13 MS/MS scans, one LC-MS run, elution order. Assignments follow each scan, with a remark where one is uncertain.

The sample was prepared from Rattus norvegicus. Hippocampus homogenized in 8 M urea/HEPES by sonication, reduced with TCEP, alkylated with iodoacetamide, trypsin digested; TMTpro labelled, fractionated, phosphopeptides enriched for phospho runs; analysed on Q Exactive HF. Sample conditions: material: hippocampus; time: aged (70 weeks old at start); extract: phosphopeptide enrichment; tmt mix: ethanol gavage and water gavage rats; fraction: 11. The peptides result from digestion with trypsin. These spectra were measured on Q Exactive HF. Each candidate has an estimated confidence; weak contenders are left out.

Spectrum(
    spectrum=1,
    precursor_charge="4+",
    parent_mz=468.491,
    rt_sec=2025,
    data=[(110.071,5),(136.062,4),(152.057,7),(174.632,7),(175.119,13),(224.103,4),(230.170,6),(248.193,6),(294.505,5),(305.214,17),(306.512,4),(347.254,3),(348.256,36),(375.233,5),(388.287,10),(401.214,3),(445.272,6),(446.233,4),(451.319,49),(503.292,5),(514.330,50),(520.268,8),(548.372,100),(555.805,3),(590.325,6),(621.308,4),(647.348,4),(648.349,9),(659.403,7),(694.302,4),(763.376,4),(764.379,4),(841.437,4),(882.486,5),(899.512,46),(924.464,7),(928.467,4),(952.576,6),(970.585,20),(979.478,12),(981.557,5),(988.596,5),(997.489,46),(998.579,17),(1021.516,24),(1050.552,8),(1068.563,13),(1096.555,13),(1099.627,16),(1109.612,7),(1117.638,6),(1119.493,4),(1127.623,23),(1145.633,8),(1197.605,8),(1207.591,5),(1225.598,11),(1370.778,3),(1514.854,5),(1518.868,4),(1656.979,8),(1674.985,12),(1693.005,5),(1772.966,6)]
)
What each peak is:
y(1): 451.32
y(2): 548.37
b(4): 841.44
b(5): 928.47
y(3)-H2O: 659.40
b(6)-H3PO4: 997.49
b(7)-H3PO4: 1096.56
b(8)-H3PO4: 1225.60
intact tag: 305.21
Best hit: [+304.2071]-RGS[+79.9663]RSS[+79.9663]VEPK[+304.2071] (prob. 60%) / [+304.2071]-RGSRS[+79.9663]S[+79.9663]VEPK[+304.2071] (prob. 20%) / [+304.2071]-RGS[+79.9663]RS[+79.9663]SVEPK[+304.2071] (prob. 20%)
Protein: Serine/arginine repetitive matrix 2 (Srrm2, A0A8I6A2Y2)
Protein's organism: Rattus norvegicus

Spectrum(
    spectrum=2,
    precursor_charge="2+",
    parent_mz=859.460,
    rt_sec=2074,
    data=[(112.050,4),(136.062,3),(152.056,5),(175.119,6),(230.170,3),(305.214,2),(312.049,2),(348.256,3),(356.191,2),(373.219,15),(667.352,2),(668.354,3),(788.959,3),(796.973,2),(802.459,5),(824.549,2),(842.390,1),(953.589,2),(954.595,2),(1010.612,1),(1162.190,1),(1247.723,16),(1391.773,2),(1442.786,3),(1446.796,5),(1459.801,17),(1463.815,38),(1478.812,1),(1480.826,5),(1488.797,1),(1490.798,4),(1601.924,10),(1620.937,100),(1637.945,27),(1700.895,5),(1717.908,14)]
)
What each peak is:
y(1): 175.12
y(3): 373.22
b(2): 824.55
b(3): 953.59
b(4): 1010.61
y(3)-NH3: 356.19
y(7)-H3PO4: 667.35
b(7)-H3PO4: 1247.72
precursor: 1717.91
intact tag: 305.21
b(3) isotope: 954.60
Best hit: [+304.2071]-SK[+304.2071]EGPGT[+79.9663]PTR (prob. 90%)
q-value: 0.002

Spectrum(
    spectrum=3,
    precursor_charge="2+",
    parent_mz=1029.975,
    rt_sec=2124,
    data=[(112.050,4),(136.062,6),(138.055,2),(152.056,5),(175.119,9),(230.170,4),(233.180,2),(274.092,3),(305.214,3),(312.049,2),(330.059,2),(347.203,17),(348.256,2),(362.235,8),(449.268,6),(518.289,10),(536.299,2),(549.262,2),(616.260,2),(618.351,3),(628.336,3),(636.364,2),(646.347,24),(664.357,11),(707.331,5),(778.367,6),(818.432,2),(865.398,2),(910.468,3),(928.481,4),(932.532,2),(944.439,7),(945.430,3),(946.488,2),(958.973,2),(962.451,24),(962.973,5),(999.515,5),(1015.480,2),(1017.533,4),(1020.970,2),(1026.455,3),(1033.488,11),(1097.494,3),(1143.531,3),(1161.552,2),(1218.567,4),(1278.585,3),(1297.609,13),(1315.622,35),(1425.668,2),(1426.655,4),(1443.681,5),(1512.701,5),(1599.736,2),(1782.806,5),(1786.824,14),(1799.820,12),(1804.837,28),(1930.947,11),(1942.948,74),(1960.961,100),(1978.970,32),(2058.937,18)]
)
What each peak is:
y(1): 175.12
y(3): 347.20
y(5): 549.26
y(7): 707.33
y(8): 778.37
y(9): 865.40
y(10): 962.45
y(11): 1033.49
y(12): 1161.55
y(13): 1218.57
y(14): 1315.62
y(15): 1443.68
b(1): 362.24
b(2): 449.27
b(3): 616.26
b(7): 1026.46
b(8): 1097.49
y(10)-H2O: 944.44
y(10)-NH3: 945.43
y(11)-H2O: 1015.48
y(12)-H2O: 1143.53
y(14)-H2O: 1297.61
y(15)-H2O: 1425.67
y(15)-NH3: 1426.66
y(16)-H3PO4: 1512.70
y(17)-H3PO4: 1599.74
b(3)-H3PO4: 518.29
b(4)-H3PO4: 646.35
b(7)-H3PO4: 928.48
b(8)-H3PO4: 999.52
precursor-H2O++: 1020.97
precursor: 2058.94
intact tag: 305.21
Best hit: [+304.2071]-GSS[+79.9663]QPGQAPSAGTSDTAR (prob. 99%)
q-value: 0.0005
Protein: Breast carcinoma-amplified sequence 1 homolog (Bcas1, Q3ZB98)
Protein's organism: Rattus norvegicus

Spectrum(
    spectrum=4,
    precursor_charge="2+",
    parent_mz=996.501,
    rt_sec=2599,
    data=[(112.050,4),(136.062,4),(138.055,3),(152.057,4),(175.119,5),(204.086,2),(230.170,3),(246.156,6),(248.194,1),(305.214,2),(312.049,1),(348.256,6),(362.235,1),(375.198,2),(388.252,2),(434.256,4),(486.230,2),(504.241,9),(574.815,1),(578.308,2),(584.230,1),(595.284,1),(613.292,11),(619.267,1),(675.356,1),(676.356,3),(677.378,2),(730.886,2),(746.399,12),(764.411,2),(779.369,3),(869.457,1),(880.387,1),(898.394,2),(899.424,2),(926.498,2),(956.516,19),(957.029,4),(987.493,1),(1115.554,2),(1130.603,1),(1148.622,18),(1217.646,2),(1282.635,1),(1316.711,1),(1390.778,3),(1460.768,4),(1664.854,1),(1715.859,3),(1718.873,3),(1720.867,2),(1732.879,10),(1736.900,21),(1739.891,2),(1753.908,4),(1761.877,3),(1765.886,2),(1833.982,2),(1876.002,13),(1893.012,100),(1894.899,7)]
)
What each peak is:
y(1): 175.12
y(2): 246.16
y(3): 375.20
y(4): 504.24
y(5): 619.27
y(7): 1148.62
y(7)++: 574.82
b(1): 434.26
b(3): 578.31
b(4): 677.38
y(4)-H2O: 486.23
y(7)-H2O: 1130.60
y(8)-H3PO4: 1217.65
y(9)-H3PO4: 1316.71
y(11)-H3PO4: 1460.77
y(11)-H3PO4++: 730.89
b(5)-H3PO4: 746.40
b(8)-H3PO4: 1390.78
precursor-H2O++: 987.49
intact tag: 305.21
Best hit: [+304.2071]-EGSVS[+79.9663]PK[+304.2071]DEEAR (prob. 99%)
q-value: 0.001
Protein: Thioredoxin-related transmembrane protein 4 (Tmx4, G3V912)
Protein's organism: Rattus norvegicus

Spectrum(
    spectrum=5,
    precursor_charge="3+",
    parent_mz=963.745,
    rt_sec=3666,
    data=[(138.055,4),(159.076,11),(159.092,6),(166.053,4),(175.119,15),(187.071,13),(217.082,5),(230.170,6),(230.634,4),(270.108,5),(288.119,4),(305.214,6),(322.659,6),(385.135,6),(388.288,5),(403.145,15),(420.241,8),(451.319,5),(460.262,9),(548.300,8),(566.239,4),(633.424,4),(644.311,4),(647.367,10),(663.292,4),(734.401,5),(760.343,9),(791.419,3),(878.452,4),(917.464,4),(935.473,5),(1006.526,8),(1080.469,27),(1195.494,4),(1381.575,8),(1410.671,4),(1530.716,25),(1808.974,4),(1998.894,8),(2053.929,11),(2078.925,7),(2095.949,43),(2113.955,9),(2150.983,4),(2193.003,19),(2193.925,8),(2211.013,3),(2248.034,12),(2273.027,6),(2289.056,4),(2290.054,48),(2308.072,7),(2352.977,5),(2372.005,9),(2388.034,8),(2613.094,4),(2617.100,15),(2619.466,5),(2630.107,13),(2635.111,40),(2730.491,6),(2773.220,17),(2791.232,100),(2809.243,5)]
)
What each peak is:
y(1): 175.12
y(3): 460.26
y(3)++: 230.63
b(1): 420.24
b(2): 548.30
b(3): 647.37
b(4): 734.40
b(5): 791.42
b(6): 878.45
b(7): 935.47
b(12): 1410.67
y(5)-H3PO4: 644.31
y(5)-H3PO4++: 322.66
y(9)-H3PO4: 1080.47
y(10)-H3PO4: 1195.49
y(11)-H3PO4: 1381.58
y(22)-H3PO4: 2372.01
b(7)-H2O: 917.46
b(22)-H3PO4: 2617.10
Imm-W: 159.09
intact tag: 305.21
Best hit: [+304.2071]-DQVSGSGASSTEWDTGYDS[+79.9663]DERR (prob. 99%)
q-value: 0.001
Protein: Fibroblast growth factor receptor substrate 2 (Frs2, A0A8I6A9E6)
Protein's organism: Rattus norvegicus

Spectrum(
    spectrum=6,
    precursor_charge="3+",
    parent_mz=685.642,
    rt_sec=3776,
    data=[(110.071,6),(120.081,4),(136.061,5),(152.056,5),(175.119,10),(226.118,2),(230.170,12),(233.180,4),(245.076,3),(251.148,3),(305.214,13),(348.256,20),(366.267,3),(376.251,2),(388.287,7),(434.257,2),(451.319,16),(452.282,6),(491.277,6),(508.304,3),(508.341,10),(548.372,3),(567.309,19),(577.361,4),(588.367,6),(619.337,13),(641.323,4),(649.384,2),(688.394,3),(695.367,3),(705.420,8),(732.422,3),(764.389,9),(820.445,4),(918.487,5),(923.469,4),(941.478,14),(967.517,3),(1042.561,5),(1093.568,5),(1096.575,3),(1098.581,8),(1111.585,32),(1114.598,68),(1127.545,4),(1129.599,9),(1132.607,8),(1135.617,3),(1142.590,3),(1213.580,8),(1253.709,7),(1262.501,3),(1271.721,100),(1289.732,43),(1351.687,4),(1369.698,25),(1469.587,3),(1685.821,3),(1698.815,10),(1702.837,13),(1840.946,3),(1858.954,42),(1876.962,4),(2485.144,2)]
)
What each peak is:
y(1): 175.12
b(1): 376.25
b(2): 491.28
b(3): 619.34
b(4): 732.42
b(6): 918.49
y(4)-H3PO4++: 251.15
a(1): 348.26
intact tag: 305.21
Best hit: [+304.2071]-ADQLADES[+79.9663]LES[+79.9663]TRR (prob. 55%) / [+304.2071]-ADQLADES[+79.9663]LEST[+79.9663]RR (prob. 25%) / [+304.2071]-ADQLADESLES[+79.9663]T[+79.9663]RR (prob. 5%)
Protein: Synaptosomal-associated protein 25 (Snap25, P60881)
Protein's organism: Rattus norvegicus

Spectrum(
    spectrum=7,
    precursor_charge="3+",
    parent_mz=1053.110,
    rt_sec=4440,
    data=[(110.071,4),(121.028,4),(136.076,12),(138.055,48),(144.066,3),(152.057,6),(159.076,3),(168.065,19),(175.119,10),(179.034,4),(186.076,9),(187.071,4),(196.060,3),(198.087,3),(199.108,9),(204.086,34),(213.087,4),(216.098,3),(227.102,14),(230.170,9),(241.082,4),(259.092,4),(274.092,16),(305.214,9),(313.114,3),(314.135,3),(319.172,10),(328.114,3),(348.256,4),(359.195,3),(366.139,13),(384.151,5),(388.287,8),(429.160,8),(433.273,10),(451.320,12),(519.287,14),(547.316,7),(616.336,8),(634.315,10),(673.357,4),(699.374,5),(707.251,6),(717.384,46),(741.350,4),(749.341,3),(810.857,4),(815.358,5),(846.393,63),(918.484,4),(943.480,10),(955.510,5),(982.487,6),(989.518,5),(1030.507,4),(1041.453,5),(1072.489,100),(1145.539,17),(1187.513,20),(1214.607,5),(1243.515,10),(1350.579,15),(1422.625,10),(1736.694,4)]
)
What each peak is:
y(1): 175.12
y(3): 319.17
y(5): 519.29
y(6): 634.32
y(7): 749.34
y(8): 846.39
y(10): 1072.49
y(11): 1187.51
y(12): 1350.58
b(1): 433.27
b(2): 547.32
b(4): 815.36
b(6): 1041.45
b(8): 1243.52
b(12): 1736.69
b(3)-H3PO4: 616.34
b(4)-H3PO4: 717.38
b(6)-H3PO4: 943.48
b(7)-H3PO4: 1030.51
b(8)-H3PO4: 1145.54
int NT-H2O: 198.09
int TP: 199.11
int DP: 213.09
int NT: 216.10
int PE: 227.10
int PES: 314.14
int PDD: 328.11
int PESD: 429.16
int PESDYD: 707.25
Imm-Y: 136.08
intact tag: 305.21
Best hit: [+304.2071]-QNS[+79.9663]TPESDYDNTAYDPEPDDTVSGR (prob. 70%) / [+304.2071]-QNST[+79.9663]PESDYDNTAYDPEPDDTVSGR (prob. 30%)
Protein: ARF GTPase-activating protein GIT2 (Git2, Q66H91)
Protein's organism: Rattus norvegicus

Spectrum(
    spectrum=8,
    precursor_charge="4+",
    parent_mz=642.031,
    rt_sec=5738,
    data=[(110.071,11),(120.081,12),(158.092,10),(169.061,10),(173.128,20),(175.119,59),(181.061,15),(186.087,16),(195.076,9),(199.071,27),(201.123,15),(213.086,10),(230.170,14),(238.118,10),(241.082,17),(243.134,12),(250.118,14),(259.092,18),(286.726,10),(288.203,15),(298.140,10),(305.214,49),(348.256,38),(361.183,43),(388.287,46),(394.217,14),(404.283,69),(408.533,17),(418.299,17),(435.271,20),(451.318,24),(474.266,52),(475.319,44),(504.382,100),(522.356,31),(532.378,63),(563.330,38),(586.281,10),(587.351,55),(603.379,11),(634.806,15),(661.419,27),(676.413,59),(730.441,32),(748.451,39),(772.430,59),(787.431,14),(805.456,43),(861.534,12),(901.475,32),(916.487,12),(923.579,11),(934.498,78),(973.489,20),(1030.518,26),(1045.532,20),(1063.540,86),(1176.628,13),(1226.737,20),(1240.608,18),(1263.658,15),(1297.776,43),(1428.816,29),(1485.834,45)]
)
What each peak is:
y(1): 175.12
y(3): 361.18
y(4): 474.27
y(5): 587.35
y(7): 772.43
y(8): 901.48
y(9): 1030.52
b(1): 404.28
b(2): 475.32
b(3): 603.38
y(1)-NH3: 158.09
b(5)-H3PO4: 787.43
b(7)-H3PO4: 973.49
int PAE: 298.14
intact tag: 305.21
Best hit: [+304.2071]-VAQS[+79.9663]DGEES[+79.9663]PAEEGQLLGER (prob. 99%)
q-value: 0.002
Protein: Protein transport protein Sec31A (Sec31a, Q9Z2Q1)
Protein's organism: Rattus norvegicus

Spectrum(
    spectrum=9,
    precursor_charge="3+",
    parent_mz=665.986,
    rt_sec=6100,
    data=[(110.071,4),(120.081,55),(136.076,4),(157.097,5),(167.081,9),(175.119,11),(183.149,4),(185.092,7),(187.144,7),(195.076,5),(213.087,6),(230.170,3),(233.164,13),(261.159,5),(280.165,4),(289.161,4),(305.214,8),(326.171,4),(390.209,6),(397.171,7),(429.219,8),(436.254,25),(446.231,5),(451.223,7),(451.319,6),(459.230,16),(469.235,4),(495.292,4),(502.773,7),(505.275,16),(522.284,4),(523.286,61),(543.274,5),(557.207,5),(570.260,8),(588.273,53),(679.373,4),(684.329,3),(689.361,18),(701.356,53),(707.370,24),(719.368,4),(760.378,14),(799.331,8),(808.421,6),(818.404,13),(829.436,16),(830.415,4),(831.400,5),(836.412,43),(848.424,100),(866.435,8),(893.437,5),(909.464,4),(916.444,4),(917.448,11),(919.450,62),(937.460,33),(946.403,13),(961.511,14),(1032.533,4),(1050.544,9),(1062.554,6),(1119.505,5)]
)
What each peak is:
y(1): 175.12
y(2): 289.16
y(3): 390.21
y(4): 557.21
y(6): 799.33
y(7): 946.40
b(1): 436.25
b(2): 523.29
b(4): 707.37
b(5): 836.41
b(6): 937.46
b(7): 1050.54
y(4)-H3PO4: 459.23
y(5)-H3PO4: 588.27
y(6)-H3PO4: 701.36
y(7)-H3PO4: 848.42
y(8)-H3PO4: 961.51
y(9)-H3PO4: 1062.55
b(2)-H2O: 505.28
b(4)-H2O: 689.36
b(5)-H2O: 818.40
b(6)-H2O: 919.45
b(7)-H2O: 1032.53
a(2): 495.29
a(4): 679.37
a(5): 808.42
a(6): 909.46
int SP-CO: 157.10
int SP-H2O: 167.08
int SP: 185.09
int LF-CO: 233.16
int LF: 261.16
Imm-F: 120.08
intact tag: 305.21
Best hit: [+304.2071]-MSPSETLFLES[+79.9663]TNR (prob. 98%)
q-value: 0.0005

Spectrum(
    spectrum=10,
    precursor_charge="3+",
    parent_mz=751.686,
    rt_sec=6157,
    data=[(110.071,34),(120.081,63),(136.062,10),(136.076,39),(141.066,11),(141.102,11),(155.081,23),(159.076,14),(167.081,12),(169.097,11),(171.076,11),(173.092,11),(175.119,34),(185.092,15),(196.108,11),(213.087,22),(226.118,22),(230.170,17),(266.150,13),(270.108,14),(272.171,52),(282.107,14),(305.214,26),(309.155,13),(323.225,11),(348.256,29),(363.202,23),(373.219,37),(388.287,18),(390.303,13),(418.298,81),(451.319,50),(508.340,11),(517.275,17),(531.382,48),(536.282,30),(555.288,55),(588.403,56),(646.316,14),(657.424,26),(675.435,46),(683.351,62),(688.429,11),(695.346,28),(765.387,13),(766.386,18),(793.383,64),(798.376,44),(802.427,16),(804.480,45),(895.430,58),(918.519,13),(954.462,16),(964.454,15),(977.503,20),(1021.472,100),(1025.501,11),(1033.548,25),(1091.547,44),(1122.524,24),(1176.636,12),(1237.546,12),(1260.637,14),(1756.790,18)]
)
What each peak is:
y(1): 175.12
y(2): 272.17
y(3): 373.22
y(4): 536.28
y(5): 683.35
y(6): 798.38
y(7): 895.43
b(1): 418.30
b(2): 531.38
b(3): 588.40
b(4): 675.44
b(5): 804.48
b(6): 918.52
b(7): 1033.55
y(8)-H3PO4: 964.45
y(9)-H3PO4: 1021.47
y(10)-H3PO4: 1122.52
y(11)-H3PO4: 1237.55
b(4)-H2O: 657.42
b(10)-H3PO4: 1260.64
a(1): 390.30
int TG-H2O: 141.07
int TG: 159.08
int PD-CO: 185.09
int PD: 213.09
Imm-F: 120.08
Imm-Y: 136.08
intact tag: 305.21
Best hit: [+304.2071]-LLGSENDTGS[+79.9663]PDFYTPR (prob. 99%)

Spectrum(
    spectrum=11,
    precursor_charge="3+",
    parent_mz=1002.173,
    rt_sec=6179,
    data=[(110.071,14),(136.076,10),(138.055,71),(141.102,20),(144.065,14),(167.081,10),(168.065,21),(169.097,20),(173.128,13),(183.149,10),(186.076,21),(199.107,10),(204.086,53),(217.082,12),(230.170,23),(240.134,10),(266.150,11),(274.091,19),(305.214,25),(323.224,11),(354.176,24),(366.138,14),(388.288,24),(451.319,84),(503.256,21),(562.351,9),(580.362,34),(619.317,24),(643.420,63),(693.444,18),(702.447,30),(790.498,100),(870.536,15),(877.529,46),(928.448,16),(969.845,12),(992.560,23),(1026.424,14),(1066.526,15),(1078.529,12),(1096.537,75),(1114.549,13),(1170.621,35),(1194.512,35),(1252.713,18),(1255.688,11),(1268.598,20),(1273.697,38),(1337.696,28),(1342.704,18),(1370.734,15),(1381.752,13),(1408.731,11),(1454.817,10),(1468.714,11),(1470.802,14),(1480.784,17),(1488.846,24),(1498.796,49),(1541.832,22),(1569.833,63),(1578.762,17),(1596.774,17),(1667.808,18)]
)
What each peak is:
y(1): 451.32
y(2): 580.36
y(3): 693.44
y(4): 790.50
y(5): 877.53
y(6): 992.56
y(9): 1337.70
y(10): 1408.73
b(7): 1268.60
b(9): 1468.71
b(10): 1596.77
b(11): 1667.81
y(2)-H2O: 562.35
y(9)-CH4SO: 1273.70
b(3)-H3PO4: 643.42
b(7)-H3PO4: 1170.62
b(9)-H3PO4: 1370.73
b(10)-H3PO4: 1498.80
b(10)-H2O: 1578.76
b(11)-H3PO4: 1569.83
int AP-CO: 141.10
int AP: 169.10
int PT: 199.11
intact tag: 305.21
Best hit: [+304.2071]-RLS[+79.9663]PWEDLSQAPTM[+15.9949]DSPLEK[+304.2071] (prob. 99%)
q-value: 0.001
Protein: Phospholipid phosphatase-related protein type 2 (Plppr2, Q6W5G4)
Protein's organism: Rattus norvegicus

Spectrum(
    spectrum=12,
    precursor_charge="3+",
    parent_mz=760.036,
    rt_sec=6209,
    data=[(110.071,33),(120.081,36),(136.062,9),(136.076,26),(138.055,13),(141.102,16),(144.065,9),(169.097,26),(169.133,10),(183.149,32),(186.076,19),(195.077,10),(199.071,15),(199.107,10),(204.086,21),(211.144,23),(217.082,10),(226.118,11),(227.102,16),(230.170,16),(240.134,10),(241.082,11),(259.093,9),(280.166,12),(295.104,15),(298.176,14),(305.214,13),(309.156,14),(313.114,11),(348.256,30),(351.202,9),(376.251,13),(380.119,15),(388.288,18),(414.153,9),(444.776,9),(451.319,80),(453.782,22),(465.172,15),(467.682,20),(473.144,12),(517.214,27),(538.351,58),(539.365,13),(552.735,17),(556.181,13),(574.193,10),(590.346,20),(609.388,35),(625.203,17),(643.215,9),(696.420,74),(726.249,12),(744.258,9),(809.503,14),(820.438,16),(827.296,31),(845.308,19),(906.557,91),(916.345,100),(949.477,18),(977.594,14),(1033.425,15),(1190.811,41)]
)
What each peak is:
y(1): 451.32
y(2): 538.35
y(3): 609.39
y(4): 696.42
y(5): 809.50
y(6): 906.56
y(6)++: 453.78
y(7): 977.59
y(6)-H2O++: 444.78
b(2)-H3PO4: 199.07
b(3)-H3PO4: 313.11
b(4)-H3PO4: 473.14
b(5)-H3PO4: 574.19
b(10)-H3PO4: 1033.43
int PLS-H2O: 280.17
int PLS: 298.18
intact tag: 305.21
Best hit: [+42.0106]-S[+79.9663]SNC[+57.0215]TSTTAVAVAPLSASK[+304.2071] (prob. 45%) / [+42.0106]-SS[+79.9663]NC[+57.0215]TSTTAVAVAPLSASK[+304.2071] (prob. 30%) / [+42.0106]-SSNC[+57.0215]T[+79.9663]STTAVAVAPLSASK[+304.2071] (prob. 5%) / [+42.0106]-SSNC[+57.0215]TS[+79.9663]TTAVAVAPLSASK[+304.2071] (prob. 5%)
Protein: Phosphatidylinositol 5-phosphate 4-kinase type-2 beta (Pip4k2b, O88377)
Protein's organism: Rattus norvegicus

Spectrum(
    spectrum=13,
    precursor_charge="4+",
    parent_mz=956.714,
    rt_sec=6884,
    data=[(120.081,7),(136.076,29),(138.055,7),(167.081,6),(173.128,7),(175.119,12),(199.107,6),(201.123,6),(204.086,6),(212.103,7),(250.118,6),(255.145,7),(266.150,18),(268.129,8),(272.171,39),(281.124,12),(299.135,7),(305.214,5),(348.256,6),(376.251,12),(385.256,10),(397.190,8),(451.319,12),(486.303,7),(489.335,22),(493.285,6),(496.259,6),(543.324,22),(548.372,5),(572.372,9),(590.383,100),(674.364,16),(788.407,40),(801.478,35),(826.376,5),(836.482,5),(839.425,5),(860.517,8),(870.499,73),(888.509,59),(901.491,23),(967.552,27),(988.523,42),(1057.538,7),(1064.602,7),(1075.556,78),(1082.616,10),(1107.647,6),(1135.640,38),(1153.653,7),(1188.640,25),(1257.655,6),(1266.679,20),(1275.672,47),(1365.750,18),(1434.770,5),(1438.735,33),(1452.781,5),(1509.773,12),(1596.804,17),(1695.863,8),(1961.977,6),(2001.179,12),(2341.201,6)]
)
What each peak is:
y(1): 175.12
y(2): 272.17
y(3): 385.26
y(4): 486.30
y(5): 543.32
y(6): 674.36
y(7): 788.41
y(8): 901.49
y(9): 988.52
y(10): 1075.56
y(11): 1188.64
y(12): 1275.67
y(13): 1438.74
y(14): 1509.77
y(15): 1596.80
b(1): 376.25
b(2): 489.34
b(3): 590.38
b(5): 801.48
y(2)-NH3: 255.15
y(10)-H2O: 1057.54
y(12)-H2O: 1257.66
b(3)-H2O: 572.37
b(6)-H3PO4: 870.50
b(7)-H3PO4: 967.55
b(8)-H3PO4: 1064.60
b(9)-H3PO4: 1135.64
b(10)-H3PO4: 1266.68
b(11)-H3PO4: 1365.75
b(12)-H3PO4: 1452.78
a(1): 348.26
int SL-CO: 173.13
int TP: 199.11
int SL: 201.12
int PN: 212.10
int PPA: 266.15
int PPAM: 397.19
int PPAMV: 496.26
Imm-Y: 136.08
intact tag: 305.21
Best hit: [+304.2071]-ALTPNS[+79.9663]PPAMVSSSSPTSMSAYSLSSLNMGTLPR (prob. 40%) / [+304.2071]-ALTPNSPPAMVSSSS[+79.9663]PTSMSAYSLSSLNMGTLPR (prob. 25%) / [+304.2071]-ALTPNSPPAMVS[+79.9663]SSSPTSMSAYSLSSLNMGTLPR (prob. 10%) / [+304.2071]-ALTPNSPPAMVSSS[+79.9663]SPTSMSAYSLSSLNMGTLPR (prob. 5%)
Protein: Glutamate receptor-interacting protein 1 (Grip1, P97879)
Protein's organism: Rattus norvegicus